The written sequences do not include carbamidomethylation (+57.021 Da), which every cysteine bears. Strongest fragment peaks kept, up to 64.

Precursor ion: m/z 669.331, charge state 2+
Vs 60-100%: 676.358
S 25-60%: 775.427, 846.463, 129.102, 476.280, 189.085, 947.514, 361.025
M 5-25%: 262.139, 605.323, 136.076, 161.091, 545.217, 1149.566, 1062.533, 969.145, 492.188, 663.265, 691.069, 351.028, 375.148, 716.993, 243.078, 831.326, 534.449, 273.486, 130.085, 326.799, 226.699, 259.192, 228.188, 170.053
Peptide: STSDTAVAETVTR (high)
Mods: none
Theoretical neutral mass: 1336.6470 Da
Explained intensity: 57%
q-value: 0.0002
Neutral mass: 1336.647 Da
Residues the ladder does not order: S1-T2, T10-R13
Fragment assignments:
m/z 161.091: a2+
m/z 189.085: b2+
m/z 375.148: internal SDTA
m/z 476.280: y4+
m/z 492.188: b5+
m/z 545.217: b6-H2O+
m/z 605.323: y5+
m/z 676.358: y6+
m/z 775.427: y7+
m/z 846.463: y8+
m/z 947.514: y9+
m/z 1062.533: y10+
m/z 1149.566: y11+

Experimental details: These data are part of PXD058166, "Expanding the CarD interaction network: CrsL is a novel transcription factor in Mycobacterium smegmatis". The sample comes from Mycolicibacterium smegmatis. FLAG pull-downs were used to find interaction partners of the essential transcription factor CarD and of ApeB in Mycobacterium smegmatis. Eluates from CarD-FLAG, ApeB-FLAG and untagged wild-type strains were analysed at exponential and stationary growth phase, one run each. Recorded for this sample: material: cells; genotype: CarD-FLAG; treatment: anhydrotetracycline induction; dose: 1 ng/mL anhydrotetracycline; time: stationary phase (24 h); medium: Middlebrook 7H9 with 0.2% glycerol and 0.05% Tween 80; extract: anti-FLAG immunoprecipitation eluate. Peptides were generated by digestion with trypsin. Setup: Orbitrap Fusion Lumos, HCD.